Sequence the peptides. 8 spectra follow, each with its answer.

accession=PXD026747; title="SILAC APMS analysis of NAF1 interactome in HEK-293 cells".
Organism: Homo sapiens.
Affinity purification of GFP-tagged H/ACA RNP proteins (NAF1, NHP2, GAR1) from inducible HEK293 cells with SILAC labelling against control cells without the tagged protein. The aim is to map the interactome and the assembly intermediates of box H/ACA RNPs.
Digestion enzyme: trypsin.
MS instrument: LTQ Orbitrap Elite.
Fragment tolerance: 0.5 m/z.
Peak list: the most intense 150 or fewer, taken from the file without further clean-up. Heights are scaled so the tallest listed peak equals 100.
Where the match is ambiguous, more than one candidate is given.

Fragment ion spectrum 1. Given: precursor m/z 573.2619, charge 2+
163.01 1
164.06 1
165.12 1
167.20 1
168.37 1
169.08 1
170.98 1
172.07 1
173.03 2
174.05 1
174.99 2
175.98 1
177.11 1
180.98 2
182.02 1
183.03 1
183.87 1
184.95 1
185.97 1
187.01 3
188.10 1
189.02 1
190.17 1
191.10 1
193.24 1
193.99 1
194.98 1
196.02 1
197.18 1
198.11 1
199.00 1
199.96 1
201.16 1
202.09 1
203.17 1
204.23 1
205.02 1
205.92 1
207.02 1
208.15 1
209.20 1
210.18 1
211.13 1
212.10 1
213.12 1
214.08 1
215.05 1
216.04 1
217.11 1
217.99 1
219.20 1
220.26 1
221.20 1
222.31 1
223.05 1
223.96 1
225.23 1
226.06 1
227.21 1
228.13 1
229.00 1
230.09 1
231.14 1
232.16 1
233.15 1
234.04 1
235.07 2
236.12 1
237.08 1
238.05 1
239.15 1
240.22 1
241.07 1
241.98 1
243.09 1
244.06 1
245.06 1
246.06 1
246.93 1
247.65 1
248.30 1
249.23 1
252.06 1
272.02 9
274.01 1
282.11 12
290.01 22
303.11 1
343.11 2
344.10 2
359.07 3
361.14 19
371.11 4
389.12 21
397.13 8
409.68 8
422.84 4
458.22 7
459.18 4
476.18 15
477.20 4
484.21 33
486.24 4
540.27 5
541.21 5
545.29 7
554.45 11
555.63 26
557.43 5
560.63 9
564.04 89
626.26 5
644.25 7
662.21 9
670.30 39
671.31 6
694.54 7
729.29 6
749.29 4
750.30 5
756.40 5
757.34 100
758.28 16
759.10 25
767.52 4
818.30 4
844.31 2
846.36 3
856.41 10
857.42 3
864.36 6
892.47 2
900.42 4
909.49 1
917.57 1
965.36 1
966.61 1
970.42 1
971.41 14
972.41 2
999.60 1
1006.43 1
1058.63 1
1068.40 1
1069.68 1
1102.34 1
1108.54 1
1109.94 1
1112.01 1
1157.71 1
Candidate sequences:
* SSDVSWSDTR[Label:13C(6)]: confident
Monoisotopic mass: 1144.5092 Da; Error: +0.0 ppm; Matched intensity: 69%; Observed mass: 1144.509 Da; Order taken from the database: T9-R10
Identified fragments:
757.34	y6+
564.04	precursor-H2O++
670.30	y5+
484.21	y4+
290.01	b3+
389.12	b4+
361.14	a4+
758.28	y6+ isotope
476.18	b5+
971.41	y8+
282.11	y2+
856.41	y7+
272.02	b3-H2O+
662.21	b6+
397.13	y3+
458.22	b5-H2O+
644.25	b6-H2O+
864.36	b8+
671.31	y5+ isotope
371.11	b4-H2O+
749.29	b7+
477.20	b5+ isotope
486.24	y8++
857.42	y7+ isotope
846.36	b8-H2O+
972.41	y8+ isotope

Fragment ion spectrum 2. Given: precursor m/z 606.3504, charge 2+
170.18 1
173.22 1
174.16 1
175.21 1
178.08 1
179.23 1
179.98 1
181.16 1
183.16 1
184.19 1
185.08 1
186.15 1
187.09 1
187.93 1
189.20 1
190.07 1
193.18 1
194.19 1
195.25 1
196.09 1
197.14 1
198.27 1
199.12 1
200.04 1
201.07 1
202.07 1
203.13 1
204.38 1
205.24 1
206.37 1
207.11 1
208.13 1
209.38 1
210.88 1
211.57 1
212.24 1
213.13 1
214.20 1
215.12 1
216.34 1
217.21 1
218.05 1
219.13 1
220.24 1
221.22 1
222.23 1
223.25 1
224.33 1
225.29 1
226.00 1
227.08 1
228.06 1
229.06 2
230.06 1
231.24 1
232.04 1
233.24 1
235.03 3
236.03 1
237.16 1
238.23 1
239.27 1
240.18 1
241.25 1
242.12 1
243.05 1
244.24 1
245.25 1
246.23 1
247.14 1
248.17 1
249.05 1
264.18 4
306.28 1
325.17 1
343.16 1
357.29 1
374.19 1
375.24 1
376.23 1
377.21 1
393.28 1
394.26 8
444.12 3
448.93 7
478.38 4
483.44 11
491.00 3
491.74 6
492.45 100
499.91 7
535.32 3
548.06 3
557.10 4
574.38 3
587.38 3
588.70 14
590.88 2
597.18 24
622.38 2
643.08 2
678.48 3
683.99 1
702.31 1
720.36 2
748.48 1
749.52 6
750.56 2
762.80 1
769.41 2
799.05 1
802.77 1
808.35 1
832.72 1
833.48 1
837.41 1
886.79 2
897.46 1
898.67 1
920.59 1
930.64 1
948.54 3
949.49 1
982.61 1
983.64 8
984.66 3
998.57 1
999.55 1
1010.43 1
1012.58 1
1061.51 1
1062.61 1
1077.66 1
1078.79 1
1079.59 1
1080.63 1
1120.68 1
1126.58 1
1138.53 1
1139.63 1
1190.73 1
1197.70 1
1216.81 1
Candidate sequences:
* VEPHATIAEIK[Label:2H(4)]: confident
Monoisotopic mass: 1210.6859 Da; Error: +0.2 ppm; Matched intensity: 59%; Observed mass: 1210.686 Da; Order taken from the database: P3-H4, T6-E9, I10-K11
Identified fragments:
492.45	y9++
597.18	precursor-H2O++
483.44	y9-H2O++
983.64	y9+
749.52	y7+
557.10	y10++
264.18	y2+
948.54	b9+
984.66	y9+ isotope
678.48	y6+
720.36	a7+
750.56	y7+ isotope
949.49	b9+ isotope

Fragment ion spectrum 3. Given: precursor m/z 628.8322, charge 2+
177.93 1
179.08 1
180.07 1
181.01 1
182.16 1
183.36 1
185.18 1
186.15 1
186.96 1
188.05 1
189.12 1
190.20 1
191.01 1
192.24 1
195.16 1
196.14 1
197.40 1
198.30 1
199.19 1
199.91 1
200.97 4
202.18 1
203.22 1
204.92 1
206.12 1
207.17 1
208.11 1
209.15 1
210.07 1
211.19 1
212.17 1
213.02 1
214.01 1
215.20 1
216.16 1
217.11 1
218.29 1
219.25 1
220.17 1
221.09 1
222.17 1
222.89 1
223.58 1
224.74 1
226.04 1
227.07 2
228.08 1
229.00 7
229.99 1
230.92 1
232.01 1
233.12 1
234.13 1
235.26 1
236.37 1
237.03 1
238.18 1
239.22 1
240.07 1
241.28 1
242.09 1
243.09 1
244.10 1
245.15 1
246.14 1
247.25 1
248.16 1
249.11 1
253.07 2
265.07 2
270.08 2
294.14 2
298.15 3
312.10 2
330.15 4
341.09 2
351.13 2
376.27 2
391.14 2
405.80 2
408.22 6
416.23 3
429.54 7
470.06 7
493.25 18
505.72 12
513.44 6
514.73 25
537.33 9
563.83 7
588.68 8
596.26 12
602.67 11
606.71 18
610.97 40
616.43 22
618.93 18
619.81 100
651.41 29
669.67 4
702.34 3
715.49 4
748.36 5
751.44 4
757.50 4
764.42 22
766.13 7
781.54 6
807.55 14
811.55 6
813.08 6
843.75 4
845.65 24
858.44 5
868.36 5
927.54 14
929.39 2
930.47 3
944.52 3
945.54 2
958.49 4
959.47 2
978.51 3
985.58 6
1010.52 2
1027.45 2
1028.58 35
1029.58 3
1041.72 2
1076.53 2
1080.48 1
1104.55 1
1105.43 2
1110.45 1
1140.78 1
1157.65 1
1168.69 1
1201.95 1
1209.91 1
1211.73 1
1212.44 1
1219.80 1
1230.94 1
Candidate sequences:
* VETYLNENLR[Label:13C(6)]: confident
Monoisotopic mass: 1255.6504 Da; Error: -0.4 ppm; Matched intensity: 46%; Observed mass: 1255.650 Da; Order taken from the database: V1-E2
Identified fragments:
619.81	precursor-H2O++
1028.58	y8+
651.41	y5+
514.73	y8++
764.42	y6+
493.25	b4+
927.54	y7+
505.72	y8-H2O++
537.33	y4+
229.00	b2+
408.22	y3+
330.15	b3+
702.34	b6-H2O+
1029.58	y8+ isotope
1076.53	b9+
294.14	y2+

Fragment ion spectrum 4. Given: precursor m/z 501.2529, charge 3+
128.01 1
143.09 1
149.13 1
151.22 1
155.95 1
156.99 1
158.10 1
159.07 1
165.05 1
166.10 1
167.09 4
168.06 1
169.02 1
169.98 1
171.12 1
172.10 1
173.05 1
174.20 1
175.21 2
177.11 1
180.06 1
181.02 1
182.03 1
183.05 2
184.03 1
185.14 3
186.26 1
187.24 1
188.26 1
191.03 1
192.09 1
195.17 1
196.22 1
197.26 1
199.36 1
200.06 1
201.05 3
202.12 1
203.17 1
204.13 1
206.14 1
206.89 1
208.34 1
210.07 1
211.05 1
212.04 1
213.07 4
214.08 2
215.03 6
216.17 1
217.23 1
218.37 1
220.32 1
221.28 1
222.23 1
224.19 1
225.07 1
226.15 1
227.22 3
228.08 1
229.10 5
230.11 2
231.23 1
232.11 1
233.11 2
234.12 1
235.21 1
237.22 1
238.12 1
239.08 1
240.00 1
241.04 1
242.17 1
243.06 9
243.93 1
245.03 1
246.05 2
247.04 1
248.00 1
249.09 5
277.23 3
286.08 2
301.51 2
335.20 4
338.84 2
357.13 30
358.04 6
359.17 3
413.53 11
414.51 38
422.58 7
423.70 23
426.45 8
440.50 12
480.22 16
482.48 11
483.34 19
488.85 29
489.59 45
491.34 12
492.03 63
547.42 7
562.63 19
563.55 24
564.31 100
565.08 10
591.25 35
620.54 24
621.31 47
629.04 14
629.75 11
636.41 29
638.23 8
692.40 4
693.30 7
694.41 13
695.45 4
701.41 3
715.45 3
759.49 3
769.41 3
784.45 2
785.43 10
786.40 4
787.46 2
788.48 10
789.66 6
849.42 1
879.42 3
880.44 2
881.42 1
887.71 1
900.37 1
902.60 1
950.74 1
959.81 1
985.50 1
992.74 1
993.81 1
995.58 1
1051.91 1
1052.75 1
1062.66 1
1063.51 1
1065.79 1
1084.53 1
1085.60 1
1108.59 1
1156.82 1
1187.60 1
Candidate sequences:
* EMNPALGIDC[Carbamidomethyl]LHK[Label:2H(4)]: confident
Monoisotopic mass: 1500.7367 Da; Error: +0.1 ppm; Matched intensity: 34%; Observed mass: 1500.737 Da; Order taken from the database: E1-M2, P4-A5, G7-I8, D9-C10, L11-K13
Identified fragments:
564.31	y10++
621.31	y11++
414.51	y11+++
357.13	b7++ or b3-H2O+
423.70	y7++
480.22	y8++
413.53	b8++
243.06	b2-H2O+
638.23	b6-H2O+
201.05	y3++
233.11	a2+

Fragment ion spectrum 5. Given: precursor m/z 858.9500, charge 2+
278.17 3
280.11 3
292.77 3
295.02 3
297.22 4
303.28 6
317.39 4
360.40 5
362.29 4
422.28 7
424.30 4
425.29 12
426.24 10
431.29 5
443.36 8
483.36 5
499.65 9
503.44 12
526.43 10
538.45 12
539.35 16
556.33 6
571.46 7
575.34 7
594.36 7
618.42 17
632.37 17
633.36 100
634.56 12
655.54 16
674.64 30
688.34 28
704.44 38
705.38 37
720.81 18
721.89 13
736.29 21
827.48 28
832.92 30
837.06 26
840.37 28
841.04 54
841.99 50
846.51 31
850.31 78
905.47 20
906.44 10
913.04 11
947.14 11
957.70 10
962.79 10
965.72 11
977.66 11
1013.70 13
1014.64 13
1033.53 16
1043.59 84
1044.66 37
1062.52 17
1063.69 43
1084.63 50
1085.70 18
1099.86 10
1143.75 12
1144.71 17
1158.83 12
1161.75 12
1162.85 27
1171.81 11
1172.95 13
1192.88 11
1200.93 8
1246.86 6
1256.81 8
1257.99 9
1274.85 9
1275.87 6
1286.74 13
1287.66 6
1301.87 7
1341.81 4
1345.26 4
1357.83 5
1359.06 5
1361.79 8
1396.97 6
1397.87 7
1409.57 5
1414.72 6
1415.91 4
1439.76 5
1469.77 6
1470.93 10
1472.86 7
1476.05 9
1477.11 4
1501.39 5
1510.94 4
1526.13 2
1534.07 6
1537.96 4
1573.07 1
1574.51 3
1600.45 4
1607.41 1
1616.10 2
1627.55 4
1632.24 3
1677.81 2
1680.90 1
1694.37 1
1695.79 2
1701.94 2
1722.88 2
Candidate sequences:
* VFLADQPIEAPEEPR[Label:13C(6)]: confident
Monoisotopic mass: 1715.8826 Da; Error: +1.7 ppm; Matched intensity: 31%; Observed mass: 1715.885 Da; Order taken from the database: V1-F2, D5-Q6, P7-E9, P11-E13, P14-R15
Identified fragments:
633.36	y5+
1043.59	y9+
850.31	precursor-H2O++
1084.63	b10+
704.44	y6+
1044.66	y9+ isotope
1085.70	b10+ isotope
1013.70	b9+
1286.74	y11+
634.56	y5+ isotope
1470.93	y13+
1287.66	y11+ isotope
431.29	b4+
360.40	b3+
1439.76	b13+
1357.83	y12+
278.17	y2+

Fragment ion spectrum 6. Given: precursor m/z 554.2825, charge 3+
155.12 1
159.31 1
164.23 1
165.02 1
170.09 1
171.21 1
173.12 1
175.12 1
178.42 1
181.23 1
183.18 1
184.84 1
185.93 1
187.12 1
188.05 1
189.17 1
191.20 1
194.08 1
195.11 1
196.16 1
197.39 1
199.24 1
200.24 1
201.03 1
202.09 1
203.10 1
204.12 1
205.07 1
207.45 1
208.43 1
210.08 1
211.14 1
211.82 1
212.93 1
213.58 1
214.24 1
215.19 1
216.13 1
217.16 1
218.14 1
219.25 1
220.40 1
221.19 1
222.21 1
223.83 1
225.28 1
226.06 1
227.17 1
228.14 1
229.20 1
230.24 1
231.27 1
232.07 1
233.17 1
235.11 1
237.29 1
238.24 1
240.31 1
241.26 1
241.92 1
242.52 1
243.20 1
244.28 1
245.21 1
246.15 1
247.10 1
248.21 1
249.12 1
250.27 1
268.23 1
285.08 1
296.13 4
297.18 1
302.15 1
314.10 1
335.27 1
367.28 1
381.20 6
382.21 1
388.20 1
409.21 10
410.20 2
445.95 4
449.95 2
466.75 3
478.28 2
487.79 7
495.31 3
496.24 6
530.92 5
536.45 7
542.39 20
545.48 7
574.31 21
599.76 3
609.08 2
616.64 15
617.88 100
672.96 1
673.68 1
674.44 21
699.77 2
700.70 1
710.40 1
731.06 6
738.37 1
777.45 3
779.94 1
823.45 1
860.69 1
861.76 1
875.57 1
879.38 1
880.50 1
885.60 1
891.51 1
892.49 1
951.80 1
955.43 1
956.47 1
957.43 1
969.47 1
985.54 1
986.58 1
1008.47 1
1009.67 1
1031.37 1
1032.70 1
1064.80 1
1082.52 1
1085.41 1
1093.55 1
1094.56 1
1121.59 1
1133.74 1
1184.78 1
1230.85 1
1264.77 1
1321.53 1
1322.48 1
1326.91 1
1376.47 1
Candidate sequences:
* EALLSSAVDHGSDEVK[Label:2H(4)]: probable
Monoisotopic mass: 1659.8254 Da; Error: +0.2 ppm; Matched intensity: 66%; Observed mass: 1659.826 Da; Order taken from the database: E1-A2, D9-K16
Identified fragments:
617.88	y12++
674.44	y13++
574.31	y11++
409.21	b4-H2O+
487.79	y14+++
731.06	y14++
496.24	b5-H2O+
530.92	y10++
296.13	b3-H2O+
445.95	y8++
495.31	y9++
449.95	y13+++
410.20	b4-H2O+ isotope

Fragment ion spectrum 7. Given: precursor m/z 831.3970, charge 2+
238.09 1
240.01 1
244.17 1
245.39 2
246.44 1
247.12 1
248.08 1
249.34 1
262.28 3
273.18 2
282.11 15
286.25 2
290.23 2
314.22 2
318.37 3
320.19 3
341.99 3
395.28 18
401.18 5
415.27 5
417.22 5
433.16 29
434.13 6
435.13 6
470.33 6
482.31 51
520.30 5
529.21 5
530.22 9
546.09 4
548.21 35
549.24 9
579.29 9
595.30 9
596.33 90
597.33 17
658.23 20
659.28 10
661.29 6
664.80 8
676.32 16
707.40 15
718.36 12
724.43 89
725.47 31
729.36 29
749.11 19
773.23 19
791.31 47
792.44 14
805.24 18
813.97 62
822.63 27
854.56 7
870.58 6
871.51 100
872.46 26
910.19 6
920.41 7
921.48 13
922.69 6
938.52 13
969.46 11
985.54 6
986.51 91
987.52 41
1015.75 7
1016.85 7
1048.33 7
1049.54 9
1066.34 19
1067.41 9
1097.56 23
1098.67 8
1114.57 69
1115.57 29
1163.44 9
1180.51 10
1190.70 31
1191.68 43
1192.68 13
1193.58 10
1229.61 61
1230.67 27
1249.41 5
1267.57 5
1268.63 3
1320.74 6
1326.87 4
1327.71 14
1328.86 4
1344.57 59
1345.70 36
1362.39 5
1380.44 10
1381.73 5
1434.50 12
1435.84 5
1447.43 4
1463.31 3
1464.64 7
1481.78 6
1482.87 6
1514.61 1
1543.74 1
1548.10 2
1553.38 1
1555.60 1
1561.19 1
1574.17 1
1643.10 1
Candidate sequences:
* FGIDDQDFQNSLTR[Label:13C(6)]: confident
Monoisotopic mass: 1660.7788 Da; Error: +0.4 ppm; Matched intensity: 75%; Observed mass: 1660.779 Da; Order taken from the database: F1-G2
Identified fragments:
871.51	y7+
986.51	y8+
596.33	y5+
724.43	y6+
1114.57	y9+
1229.61	y10+
1344.57	y11+
482.31	y4+
791.31	b7+
987.52	y8+ isotope
1345.70	y11+ isotope
548.21	b5+
725.47	y6+ isotope
433.16	b4+
1115.57	y9+ isotope
729.36	y12++
1230.67	y10+ isotope
822.63	precursor-H2O++
872.46	y7+ isotope
1097.56	y9-NH3+
658.23	b6-H2O+
749.11	y13-H2O++
773.23	b7-H2O+
1066.34	b9+
395.28	y3+
597.33	y5+ isotope
676.32	b6+
707.40	y6-NH3+
282.11	y2+
792.44	b7+ isotope
938.52	b8+
969.46	y8-NH3+
1180.51	b10+
549.24	b5+ isotope
1067.41	b9+ isotope
1163.44	b10-NH3+
530.22	b5-H2O+
579.29	y5-NH3+
1098.67	y9-NH3+ isotope
920.41	b8-H2O+
1464.64	b13-NH3+
1481.78	b13+
1482.87	b13+ isotope
434.13	b4+ isotope
1267.57	b11+
520.30	a5+
415.27	b4-H2O+
1268.63	b11+ isotope
290.23	a3+

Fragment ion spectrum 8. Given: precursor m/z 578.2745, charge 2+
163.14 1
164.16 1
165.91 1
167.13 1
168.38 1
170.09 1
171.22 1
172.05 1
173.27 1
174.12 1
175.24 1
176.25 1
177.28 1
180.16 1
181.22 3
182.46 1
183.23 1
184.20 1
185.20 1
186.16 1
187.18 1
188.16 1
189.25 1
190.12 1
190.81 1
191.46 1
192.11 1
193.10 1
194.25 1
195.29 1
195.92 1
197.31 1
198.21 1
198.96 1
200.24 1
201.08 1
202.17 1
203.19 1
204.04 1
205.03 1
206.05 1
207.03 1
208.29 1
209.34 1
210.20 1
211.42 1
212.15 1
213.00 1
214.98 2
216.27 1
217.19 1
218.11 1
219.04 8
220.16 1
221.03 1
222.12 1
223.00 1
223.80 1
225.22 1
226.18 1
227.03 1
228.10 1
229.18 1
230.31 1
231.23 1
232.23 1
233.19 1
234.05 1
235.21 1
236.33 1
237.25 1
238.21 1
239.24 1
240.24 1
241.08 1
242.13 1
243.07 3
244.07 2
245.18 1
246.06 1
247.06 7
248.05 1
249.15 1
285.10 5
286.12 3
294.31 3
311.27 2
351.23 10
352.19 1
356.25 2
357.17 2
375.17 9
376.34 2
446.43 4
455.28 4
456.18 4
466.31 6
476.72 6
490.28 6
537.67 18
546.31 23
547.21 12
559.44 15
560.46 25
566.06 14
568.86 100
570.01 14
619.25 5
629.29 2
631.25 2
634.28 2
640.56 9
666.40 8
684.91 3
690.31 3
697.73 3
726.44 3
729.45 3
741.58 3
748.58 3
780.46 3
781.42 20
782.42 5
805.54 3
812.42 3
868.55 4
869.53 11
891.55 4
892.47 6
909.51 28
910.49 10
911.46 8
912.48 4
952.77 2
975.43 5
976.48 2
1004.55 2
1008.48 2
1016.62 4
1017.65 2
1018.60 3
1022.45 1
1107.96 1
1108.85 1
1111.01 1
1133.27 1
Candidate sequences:
* M[Oxidation]VQDEADGIR[Label:13C(6)]: confident
Monoisotopic mass: 1154.5333 Da; Error: +1.0 ppm; Matched intensity: 49%; Observed mass: 1154.534 Da; Order taken from the database: M1-V2
Identified fragments:
568.86	precursor-H2O++
909.51	y8+
781.42	y7+
910.49	y8+ isotope
351.23	y3+
375.17	b3+
219.04	a2+
666.40	y6+
247.06	b2+
490.28	b4+
466.31	y4+
892.47	y8-NH3+
619.25	b5+
782.42	y7+ isotope
975.43	b9+
891.55	y8-H2O+
455.28	y8++
181.22	y1+
690.31	b6+
294.31	y2+
976.48	b9+ isotope
376.34	b3+ isotope
352.19	y3+ isotope